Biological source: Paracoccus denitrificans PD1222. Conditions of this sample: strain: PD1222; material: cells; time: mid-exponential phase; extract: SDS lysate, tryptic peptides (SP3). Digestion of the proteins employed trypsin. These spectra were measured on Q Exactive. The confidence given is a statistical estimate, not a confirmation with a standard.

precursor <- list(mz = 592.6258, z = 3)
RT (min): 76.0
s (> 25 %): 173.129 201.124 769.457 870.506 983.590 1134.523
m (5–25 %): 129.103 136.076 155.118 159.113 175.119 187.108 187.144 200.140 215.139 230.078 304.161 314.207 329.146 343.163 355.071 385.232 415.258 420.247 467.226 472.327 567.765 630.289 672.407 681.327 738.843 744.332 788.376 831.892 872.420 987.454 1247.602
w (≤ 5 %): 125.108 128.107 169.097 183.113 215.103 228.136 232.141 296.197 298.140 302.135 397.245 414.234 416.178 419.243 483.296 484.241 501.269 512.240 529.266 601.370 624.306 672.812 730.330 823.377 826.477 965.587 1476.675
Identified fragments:
136.076 → imm. Y
159.113 → internal SV-CO
169.097 → internal SV-H2O
173.129 → a2+
175.119 → y1+
183.113 → b2-H2O+
187.108 → internal SV
200.140 → internal NL-CO
201.124 → b2+
215.103 → internal VD
228.136 → internal NL
230.078 → internal DN
302.135 → internal SVD
304.161 → y2+
329.146 → internal VDN
343.163 → internal DNL
416.178 → internal SVDN
467.226 → y3+
501.269 → a5+
512.240 → b5-NH3+
529.266 → b5+
567.765 → y8++
624.306 → y9++
630.289 → y4+
672.812 → y10-NH3++
681.327 → y10++
730.330 → y11-NH3++
738.843 → y11++
744.332 → y5+
788.376 → y12++
823.377 → y13-NH3++
831.892 → y13++
872.420 → y6+
987.454 → y7+
1134.523 → y8+
1247.602 → y9+
1476.675 → y11+
Best candidate: LSVDNLFDKNYYER
Estimated probability: 0.99
Formula: C80H118N20O26
Calculated monoisotopic mass: 1774.8526 Da
Error: +1.7 ppm
Intensity explained: 63%
Bonds covered: 13 of 13
Taxon: Paracoccus denitrificans
Measured neutral mass: 1774.856 Da
Residues whose order the peaks leave open: none
Likely co-fragmented peptide: TVLTPAELALR, 2+, precursor 592.36. Ions: b3+ 314.207, b4+ 415.258, y4+ 472.327, y5+ 601.370, y6+ 672.407, y7+ 769.457, y8+ 870.506, y9+ 983.590